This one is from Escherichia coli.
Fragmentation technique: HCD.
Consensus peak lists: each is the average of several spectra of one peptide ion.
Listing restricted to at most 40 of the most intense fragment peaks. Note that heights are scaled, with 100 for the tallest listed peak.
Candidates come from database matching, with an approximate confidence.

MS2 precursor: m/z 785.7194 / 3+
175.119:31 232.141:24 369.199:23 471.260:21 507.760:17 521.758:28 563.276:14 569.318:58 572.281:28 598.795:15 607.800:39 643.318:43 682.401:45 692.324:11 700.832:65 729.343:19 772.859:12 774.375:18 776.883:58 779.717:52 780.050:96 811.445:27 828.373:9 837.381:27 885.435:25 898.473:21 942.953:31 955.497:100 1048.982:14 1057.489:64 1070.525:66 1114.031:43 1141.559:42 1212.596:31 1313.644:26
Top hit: KLNDDRHYTAADGSEISLHGR
Est. probability: 99%
Chemical formula: C98H155N33O35
Monoisotopic mass: 2354.1363 Da
Source protein: Malate synthase G (glcB, P37330)
Protein's organism: Escherichia coli
Residues whose order the peaks leave open: N3-D4, R6-Y8, S17-L18
Fragment annotation: 175.119: y1, 232.141: y2, 369.199: y3, 471.260: b4, 521.758: b8^2+, 563.276: b9-18^2+, 569.318: y5, 572.281: b9^2+, 598.795: b10-18^2+, 607.800: b10^2+, 643.318: b11^2+, 682.401: y6, 692.324: b12-17^2+, 700.832: b12^2+, 729.343: b13^2+, 772.859: b14^2+, 779.717: precursor-18^3+, 780.050: precursor-17^3+, 811.445: y7, 828.373: b15-18^2+, 837.381: b15^2+, 885.435: y16^2+, 898.473: y8, 942.953: y17^2+, 955.497: y9, 1048.982: y19-17^2+, 1057.489: y19^2+, 1070.525: y10, 1114.031: y20^2+, 1141.559: y11, 1212.596: y12, 1313.644: y13